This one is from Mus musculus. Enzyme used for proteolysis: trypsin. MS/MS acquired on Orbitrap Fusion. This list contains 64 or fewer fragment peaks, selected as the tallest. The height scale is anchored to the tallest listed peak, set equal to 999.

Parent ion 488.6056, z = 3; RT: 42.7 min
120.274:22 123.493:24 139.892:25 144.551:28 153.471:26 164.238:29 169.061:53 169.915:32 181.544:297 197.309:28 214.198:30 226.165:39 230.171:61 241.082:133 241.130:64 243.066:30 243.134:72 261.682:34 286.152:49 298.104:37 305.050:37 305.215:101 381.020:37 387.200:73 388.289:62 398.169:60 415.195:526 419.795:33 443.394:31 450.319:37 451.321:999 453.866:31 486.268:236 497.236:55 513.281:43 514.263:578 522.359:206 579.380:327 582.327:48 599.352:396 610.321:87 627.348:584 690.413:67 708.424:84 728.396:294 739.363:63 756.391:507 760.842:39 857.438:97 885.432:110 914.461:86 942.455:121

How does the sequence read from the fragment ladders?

A precursor at m/z 488.6056 with charge 3+ means a neutral mass of 1462.795 Da.

y ions, from the C-terminus, starting at water plus a proton (19.018):
y1 451.321: +432.303 = K(+304.21)
y2 522.359: +71.038 = A
y3 579.380: +57.021 = G
y4 708.424: +129.044 = E
The last y ion falls 755.38 short of MH+, which corresponds to residues left unassigned

b ions in order from the N-terminus, measured from a proton (1.007):
b2 286.152: +285.145 = maybe E + R, or V + W; order not shown
b3 415.195: +129.043 = E
b4 514.263: +99.068 = V
b5 627.348: +113.085 = L/I
b6 756.391: +129.043 = E
b7 885.432: +129.041 = E
b8 942.455: +57.023 = G
The gap from the last b ion to the whole peptide (MH+, less water) is 503.34, which corresponds to maybe A + K(+304.21); order not shown

What the steps support is {285.145}EVLEEGAK(tmtpro); they leave the rest open. L is written for L/I.

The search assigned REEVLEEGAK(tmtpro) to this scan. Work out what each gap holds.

285.145: RE, 285.144 by calculation
Calculated mass 1462.795 Da; observed 1462.795 Da.

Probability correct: 0.99
Labelled peaks: 226.165 y1++, 243.134 LE internal, 261.682 y2++, 286.152 b2, 305.215 tag ion, 387.200 a3, 398.169 b3-NH3, 415.195 b3, 451.321 y1, 486.268 a4, 497.236 b4-NH3, 514.263 b4, 522.359 y2, 579.380 y3, 599.352 a5, 610.321 b5-NH3, 627.348 b5, 690.413 y4-H2O, 708.424 y4, 728.396 a6, 739.363 b6-NH3, 756.391 b6, 857.438 a7, 885.432 b7, 914.461 a8, 942.455 b8